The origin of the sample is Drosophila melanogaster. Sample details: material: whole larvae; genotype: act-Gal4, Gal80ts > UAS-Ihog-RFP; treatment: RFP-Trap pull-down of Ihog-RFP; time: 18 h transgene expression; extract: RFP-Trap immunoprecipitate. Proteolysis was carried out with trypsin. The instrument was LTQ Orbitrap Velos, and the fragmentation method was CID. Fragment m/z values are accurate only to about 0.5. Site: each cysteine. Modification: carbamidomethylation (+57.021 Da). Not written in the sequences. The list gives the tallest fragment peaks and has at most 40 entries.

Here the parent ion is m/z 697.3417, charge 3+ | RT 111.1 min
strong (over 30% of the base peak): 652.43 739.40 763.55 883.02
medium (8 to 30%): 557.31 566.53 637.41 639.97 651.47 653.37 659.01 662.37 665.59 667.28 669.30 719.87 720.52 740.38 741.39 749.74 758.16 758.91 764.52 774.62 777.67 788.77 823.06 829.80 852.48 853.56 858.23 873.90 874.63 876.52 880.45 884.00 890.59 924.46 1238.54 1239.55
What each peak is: 652.43 = y6 | 739.40 = y7 | 852.48 = y8 | 924.46 = y17(2+) | 874.63 = b8 | 1238.54 = b11 | 719.87 = b13(2+) | 829.80 = b15(2+) | 880.45 = b16(2+) | 557.31 = b5-H2O | 653.37 = y6 isotope | 740.38 = y7 isotope | 853.56 = y8 isotope | 1239.55 = b11 isotope
Call: ELNAFLADNSYISGYTPSK, 0.90
PTMs: none
Molecular formula: C94H140N22O32
Calculated monoisotopic mass: 2089.0004 Da
Precursor mass error: +1.4 ppm
Share of listed intensity explained: 39%
Protein: Probable elongation factor 1-beta (eEF1beta, O96827)
Position in protein: 14-32
Residues whose order the peaks leave open: E1-L2, N3-D8, N9-Y11, G14-Y15, P17-K19